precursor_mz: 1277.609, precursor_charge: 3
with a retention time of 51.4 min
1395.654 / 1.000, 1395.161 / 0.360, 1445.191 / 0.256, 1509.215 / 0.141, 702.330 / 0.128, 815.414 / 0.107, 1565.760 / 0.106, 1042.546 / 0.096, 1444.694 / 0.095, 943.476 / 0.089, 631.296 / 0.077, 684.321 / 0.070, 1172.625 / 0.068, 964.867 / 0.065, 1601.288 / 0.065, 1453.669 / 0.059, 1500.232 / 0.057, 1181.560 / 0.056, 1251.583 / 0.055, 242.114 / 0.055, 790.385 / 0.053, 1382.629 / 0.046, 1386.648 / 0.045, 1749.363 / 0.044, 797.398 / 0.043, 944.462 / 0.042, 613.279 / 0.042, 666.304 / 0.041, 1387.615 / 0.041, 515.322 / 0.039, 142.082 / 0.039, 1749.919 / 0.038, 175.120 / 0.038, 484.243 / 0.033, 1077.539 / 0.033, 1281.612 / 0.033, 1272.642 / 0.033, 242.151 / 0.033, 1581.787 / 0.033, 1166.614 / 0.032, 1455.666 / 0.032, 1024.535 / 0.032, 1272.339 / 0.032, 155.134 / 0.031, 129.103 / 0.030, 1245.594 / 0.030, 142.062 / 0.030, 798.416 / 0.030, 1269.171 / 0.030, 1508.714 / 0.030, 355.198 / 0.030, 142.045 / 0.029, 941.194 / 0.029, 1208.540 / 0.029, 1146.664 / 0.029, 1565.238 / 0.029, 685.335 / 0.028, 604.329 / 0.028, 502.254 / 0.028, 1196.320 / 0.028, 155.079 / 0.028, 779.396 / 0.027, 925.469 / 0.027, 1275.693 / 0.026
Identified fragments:
m/z 175.120: y_1
m/z 604.329: y_5
m/z 790.385: y_7
m/z 1077.539: y_10
m/z 1251.583: y_11
m/z 1382.629: y_12
m/z 1453.669: y_13
m/z 1245.594: y_22^2
m/z 1395.161: y_25^2
m/z 1444.694: y_26^2
m/z 1508.714: y_27^2
m/z 1565.238: y_28^2
m/z 502.254: b_5
m/z 631.296: b_6
m/z 702.330: b_7
m/z 815.414: b_8
m/z 943.476: b_9
m/z 1042.546: b_10
m/z 1386.648: y_25-NH3^2
m/z 242.114: b_3-H2O
m/z 355.198: b_4-H2O
m/z 484.243: b_5-H2O
m/z 613.279: b_6-H2O
m/z 684.321: b_7-H2O
m/z 797.398: b_8-H2O
m/z 925.469: b_9-H2O
m/z 1024.535: b_10-H2O
m/z 1281.612: b_24-H2O^2
m/z 1455.666: b_27-H2O^2
m/z 242.151: int LQ
m/z 1395.654: y_25^2 isotope
m/z 1445.191: y_26^2 isotope
Matches:
#1 ASTLEEALQVPMAEGSTEEYIKAMC(+71.04)SSIGENMALR (prob. 40%)
Neutral mass: 3829.805 Da

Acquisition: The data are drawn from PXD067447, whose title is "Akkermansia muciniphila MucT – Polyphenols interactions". Sample from Akkermansia muciniphila ATCC BAA-835. Recorded for this sample: strain: MucT (ATCC BAA-835); material: cells; medium: basal medium; treatment: vehicle control; time: 12 h. Proteins were proteolysed with trypsin. Measured on Orbitrap Exploris 480 (HCD).